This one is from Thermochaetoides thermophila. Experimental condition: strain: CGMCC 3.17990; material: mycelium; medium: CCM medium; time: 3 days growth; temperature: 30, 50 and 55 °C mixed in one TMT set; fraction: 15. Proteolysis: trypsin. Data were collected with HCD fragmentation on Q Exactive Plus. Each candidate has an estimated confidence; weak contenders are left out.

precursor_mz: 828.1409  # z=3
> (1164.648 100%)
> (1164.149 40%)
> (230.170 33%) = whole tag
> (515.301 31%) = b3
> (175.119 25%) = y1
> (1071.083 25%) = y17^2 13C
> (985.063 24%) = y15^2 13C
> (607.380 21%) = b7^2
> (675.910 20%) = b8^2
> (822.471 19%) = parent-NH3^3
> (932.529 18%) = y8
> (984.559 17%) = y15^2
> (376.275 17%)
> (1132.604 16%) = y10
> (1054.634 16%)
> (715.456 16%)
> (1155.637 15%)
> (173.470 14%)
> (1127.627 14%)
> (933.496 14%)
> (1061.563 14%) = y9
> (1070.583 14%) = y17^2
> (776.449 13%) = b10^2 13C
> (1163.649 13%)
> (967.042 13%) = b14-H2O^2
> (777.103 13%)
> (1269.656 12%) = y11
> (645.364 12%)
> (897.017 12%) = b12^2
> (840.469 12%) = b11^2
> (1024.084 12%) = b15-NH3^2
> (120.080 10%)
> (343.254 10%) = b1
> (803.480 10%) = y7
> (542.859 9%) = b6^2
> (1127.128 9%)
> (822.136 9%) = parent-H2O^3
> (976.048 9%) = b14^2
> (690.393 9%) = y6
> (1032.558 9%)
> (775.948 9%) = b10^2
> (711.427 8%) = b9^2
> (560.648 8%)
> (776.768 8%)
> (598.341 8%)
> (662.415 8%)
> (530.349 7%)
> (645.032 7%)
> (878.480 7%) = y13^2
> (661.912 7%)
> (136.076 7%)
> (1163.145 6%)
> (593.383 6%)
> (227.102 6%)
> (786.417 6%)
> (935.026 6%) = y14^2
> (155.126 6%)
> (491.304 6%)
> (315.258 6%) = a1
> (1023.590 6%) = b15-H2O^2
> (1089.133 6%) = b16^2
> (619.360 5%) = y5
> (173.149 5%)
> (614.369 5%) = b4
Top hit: (tmt)-LGDVLK(tmt)EHAEELASILMR - very strong
Mods: a TMT 6/10/11-plex tag on the N-terminus and a TMT 6/10/11-plex tag on K6
Molecular formula: C104[13C]8H190N26[15N]2O32S
Calculated monoisotopic mass: 2481.4031 Da
Precursor error: -0.9 ppm
Backbone bonds with an ion: 15 of 17
Protein match: aldehyde dehydrogenase (NAD(+)) (CTHT_0001500, G0RZ29)
Position in protein: 71-88
Stretches of unproven order: G2-D3
Likely interfering peptide: (tmt)-LNDVDFVVEAVPEIPELK(tmt)/3 at m/z 828.80, with y1 376.275, y4 715.456, b5 786.417, b7 1032.558, y7 1054.634